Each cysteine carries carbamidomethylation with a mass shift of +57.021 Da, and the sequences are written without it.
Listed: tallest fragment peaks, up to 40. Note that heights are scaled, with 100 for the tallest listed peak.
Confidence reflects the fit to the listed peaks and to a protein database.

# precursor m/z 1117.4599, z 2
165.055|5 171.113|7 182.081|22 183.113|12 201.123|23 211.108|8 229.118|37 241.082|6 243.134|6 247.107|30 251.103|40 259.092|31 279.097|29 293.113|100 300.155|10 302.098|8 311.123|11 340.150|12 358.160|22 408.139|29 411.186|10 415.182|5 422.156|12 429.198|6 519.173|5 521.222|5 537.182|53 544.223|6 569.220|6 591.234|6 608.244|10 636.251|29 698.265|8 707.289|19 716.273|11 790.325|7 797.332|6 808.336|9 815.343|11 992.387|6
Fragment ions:
- y1 +Y, 182.081
- y2 +E, 311.123
- b2 +DY, 279.097
- b3 +E, 408.139
- b4 +E, 537.182
- b5 +V, 636.251
- b6 +A, 707.289
- b7 +T, 808.336
- y2-H2O, 293.113
- y4-H2O, 521.222
- b4-H2O, 519.173
- b7-H2O, 790.325
- b9-H2O, 992.387
- a2, 251.103
- internal-VA, 171.113
- internal-EV-CO, 201.123
- internal-EV-H2O, 211.108
- internal-EV, 229.118
- internal-EE-H2O, 241.082
- internal-LE, 243.134
- internal-EE, 259.092
- internal-EVA, 300.155
- internal-DEG, 302.098
- internal-EEV-H2O, 340.150
- internal-EEV, 358.160
- internal-DEGL, 415.182
- internal-YEE, 422.156
- internal-EEVA, 429.198
Top hit: DYEEVATDSVGDDEGLEVEY (prob. 90%)
PTMs: none; Theoretical neutral mass: 2232.9070 Da; Precursor mass error: -0.8 ppm; Share of listed intensity explained: 82%; Bonds covered: 8 of 19; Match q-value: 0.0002; Protein match: Tubulin alpha chain (BJF96_g4905, A0A444SAD9); Neutral mass: 2232.905 Da; Residues the ladder does not order: D1-Y2, D8-V18

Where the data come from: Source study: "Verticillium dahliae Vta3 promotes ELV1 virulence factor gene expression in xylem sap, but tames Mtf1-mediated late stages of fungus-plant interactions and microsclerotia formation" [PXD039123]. The sample comes from Verticillium dahliae JR2. Sample conditions: strain: JR2; material: mycelium; medium: potato dextrose medium; time: 5 days growth; extract: GFP-Trap pull-down eluate. Digestion was done with trypsin. The mass spectrometer was Q Exactive HF. Multiply charged fragments may be listed at their singly charged m/z, since the data were charge-deconvoluted.